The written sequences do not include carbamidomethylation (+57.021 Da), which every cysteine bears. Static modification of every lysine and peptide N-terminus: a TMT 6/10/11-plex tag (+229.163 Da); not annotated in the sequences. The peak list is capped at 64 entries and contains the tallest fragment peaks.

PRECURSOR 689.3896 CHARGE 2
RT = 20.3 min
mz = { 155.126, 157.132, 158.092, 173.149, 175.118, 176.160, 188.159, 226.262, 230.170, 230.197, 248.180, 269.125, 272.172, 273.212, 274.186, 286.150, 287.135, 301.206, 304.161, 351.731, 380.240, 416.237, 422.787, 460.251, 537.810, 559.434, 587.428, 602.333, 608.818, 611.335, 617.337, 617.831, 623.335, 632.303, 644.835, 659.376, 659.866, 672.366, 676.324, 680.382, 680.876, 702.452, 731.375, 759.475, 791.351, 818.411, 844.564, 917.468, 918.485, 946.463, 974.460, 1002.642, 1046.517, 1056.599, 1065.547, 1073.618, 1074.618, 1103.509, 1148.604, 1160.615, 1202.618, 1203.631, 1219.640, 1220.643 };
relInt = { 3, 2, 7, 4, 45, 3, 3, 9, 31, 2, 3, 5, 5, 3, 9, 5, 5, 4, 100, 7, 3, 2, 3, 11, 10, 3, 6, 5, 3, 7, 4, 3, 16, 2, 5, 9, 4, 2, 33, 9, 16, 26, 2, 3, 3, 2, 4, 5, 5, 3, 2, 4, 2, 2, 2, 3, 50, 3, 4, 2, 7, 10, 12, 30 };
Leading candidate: KDGLSDER
Confidence: high
Chemical formula: C52[13C]8H102N14[15N]2O20
Calculated mass: 1376.7665 Da
Precursor error: -1.4 ppm
Matched intensity: 60%
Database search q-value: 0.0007
Organism: Homo sapiens
Neutral mass: 1376.765 Da
Stretches of unproven order: L4-D6
Peak assignments: 175.118 y1, 304.161 y2, 676.324 y6, 791.351 y7, 587.428 b1, 702.452 b2, 759.475 b3, 1074.618 b6, 537.810 b6²⁺, 602.333 b7²⁺, 158.092 y1-NH3, 286.150 y2-H2O, 287.135 y2-NH3, 1056.599 b6-H2O, 559.434 a1, 680.382 p-H2O²⁺, 680.876 p-NH3²⁺, 230.170 cleaved tag

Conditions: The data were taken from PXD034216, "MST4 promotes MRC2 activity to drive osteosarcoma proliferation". The sample derives from Homo sapiens. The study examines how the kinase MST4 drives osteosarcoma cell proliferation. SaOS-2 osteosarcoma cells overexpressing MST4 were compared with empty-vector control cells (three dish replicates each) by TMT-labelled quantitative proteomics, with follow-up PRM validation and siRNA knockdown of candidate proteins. Recorded for this sample: strain: SaOS-2; material: osteosarcoma cells; tmt mix: MST4 overexpression and empty vector control, three replicates each. The proteins underwent trypsin digestion. The peptide ions were fragmented by HCD; the mass spectrometer was Orbitrap Fusion.